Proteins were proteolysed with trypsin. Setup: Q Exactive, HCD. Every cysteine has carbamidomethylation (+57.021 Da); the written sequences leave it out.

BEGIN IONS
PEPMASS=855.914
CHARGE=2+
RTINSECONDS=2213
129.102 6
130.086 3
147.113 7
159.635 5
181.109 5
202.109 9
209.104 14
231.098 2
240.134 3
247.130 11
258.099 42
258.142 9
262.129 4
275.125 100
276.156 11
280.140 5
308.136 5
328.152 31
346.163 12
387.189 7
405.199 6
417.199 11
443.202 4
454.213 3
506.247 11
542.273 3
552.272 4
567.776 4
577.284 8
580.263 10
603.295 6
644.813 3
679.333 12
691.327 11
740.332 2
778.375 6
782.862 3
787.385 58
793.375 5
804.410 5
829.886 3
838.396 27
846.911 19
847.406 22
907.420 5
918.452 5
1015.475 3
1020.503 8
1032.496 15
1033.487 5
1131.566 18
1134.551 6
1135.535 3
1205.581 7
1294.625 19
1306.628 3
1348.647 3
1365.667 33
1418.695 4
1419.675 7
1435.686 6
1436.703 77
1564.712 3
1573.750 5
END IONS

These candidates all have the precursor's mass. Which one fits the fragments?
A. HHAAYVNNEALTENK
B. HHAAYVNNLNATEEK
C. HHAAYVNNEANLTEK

Answer: B
Matching the b and y ions to the spectrum gives 20 for A, 32 for B and 22 for C.

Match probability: 0.99
Annotated peaks: 129.102 y1-H2O, 130.086 y1-NH3, 147.113 y1, 181.109 HA-CO internal, 209.104 HA internal, 231.098 TE internal, 247.130 a2, 258.142 y2-H2O, 275.125 b2, 276.156 y2, 280.140 HAA internal, 328.152 b3-H2O, 346.163 b3, 387.189 y3-H2O, 405.199 y3, 417.199 b4, 443.202 HAAY internal, 454.213 b8^2, 506.247 y4, 552.272 a5, 567.776 b10^2, 577.284 y5, 580.263 b5, 603.295 b11^2, 644.813 b12-H2O^2, 679.333 b6, 691.327 y6, 778.375 y14-H2O^2, 782.862 b14^2, 787.385 y14^2, 793.375 b7, 804.410 y7, 846.911 parent-H2O^2, 847.406 parent-NH3^2, 907.420 b8, 918.452 y8, 1015.475 y9-NH3, 1020.503 b9, 1032.496 y9, 1131.566 y10, 1134.551 b10, 1205.581 b11, 1294.625 y11, 1306.628 b12, 1348.647 y12-NH3, 1365.667 y12, 1418.695 y13-H2O, 1419.675 y13-NH3, 1435.686 b13, 1436.703 y13, 1564.712 b14, 1573.750 y14